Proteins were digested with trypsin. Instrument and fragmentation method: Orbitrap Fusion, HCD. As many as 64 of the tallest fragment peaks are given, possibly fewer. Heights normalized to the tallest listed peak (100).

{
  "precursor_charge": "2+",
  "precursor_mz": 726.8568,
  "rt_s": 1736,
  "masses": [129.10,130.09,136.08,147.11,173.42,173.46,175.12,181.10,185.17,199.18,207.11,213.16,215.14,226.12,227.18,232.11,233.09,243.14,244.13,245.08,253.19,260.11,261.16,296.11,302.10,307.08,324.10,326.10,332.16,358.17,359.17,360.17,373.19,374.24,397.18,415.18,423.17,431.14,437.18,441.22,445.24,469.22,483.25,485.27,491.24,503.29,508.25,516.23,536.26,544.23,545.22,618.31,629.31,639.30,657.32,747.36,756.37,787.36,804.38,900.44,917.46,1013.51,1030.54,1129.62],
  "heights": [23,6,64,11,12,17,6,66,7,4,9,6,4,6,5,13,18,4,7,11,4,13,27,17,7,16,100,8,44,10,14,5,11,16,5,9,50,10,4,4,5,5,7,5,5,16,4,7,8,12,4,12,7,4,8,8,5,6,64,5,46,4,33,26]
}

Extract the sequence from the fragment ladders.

The neutral mass is 1451.699 Da for the 2+ precursor at m/z 726.8568.

y ions: C-terminus first, starting mass water plus a proton (19.018):
y1 147.11: +128.09 = K
y2 261.16: +114.05 = N
y3 374.24: +113.08 = L/I
y4 503.29: +129.05 = E
y5 618.31: +115.02 = D
y6 747.36: +129.05 = E
y7 804.38: +57.02 = G
y8 917.46: +113.08 = L/I
y9 1030.54: +113.08 = L/I
y10 1129.62: +99.08 = V
Step from the final y ion to the whole peptide (MH+): 323.09 = perhaps C(+57.02) + Y (order unknown)

b ions: N-terminus first, starting mass one proton (1.007):
b2 324.10: +323.09 = perhaps C(+57.02) + Y (order unknown)
b3 423.17: +99.07 = V
b4 536.26: +113.09 = L/I

That gives [gap 323.09]VLLGEDELNK; these steps do not settle the rest. I and L are not distinguished.

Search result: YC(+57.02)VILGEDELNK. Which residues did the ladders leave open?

YC(+57.02) accounts for the 323.09 gap (calc. 323.094).
Whole peptide: calculated 1451.697 Da, measured 1451.699.

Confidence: 0.99
Ions assigned:
mz,ion
129.10,y1-H2O
130.09,y1-NH3
136.08,imm(Y)
147.11,y1
185.17,int(VI-CO)
199.18,int(IL-CO)
213.16,int(VI)
227.18,int(IL)
232.11,int(C(+57.02)V-CO)
244.13,y2-NH3
245.08,int(ED)
260.11,int(C(+57.02)V)
261.16,y2
296.11,a2
302.10,int(GED)
324.10,b2
358.17,int(DEL)
373.19,int(C(+57.02)VI)
374.24,y3
415.18,int(LGED)
423.17,b3
431.14,int(GEDE)
485.27,y4-H2O
503.29,y4
536.26,b4
618.31,y5
747.36,y6
804.38,y7
900.44,y8-NH3
917.46,y8
1030.54,y9
1129.62,y10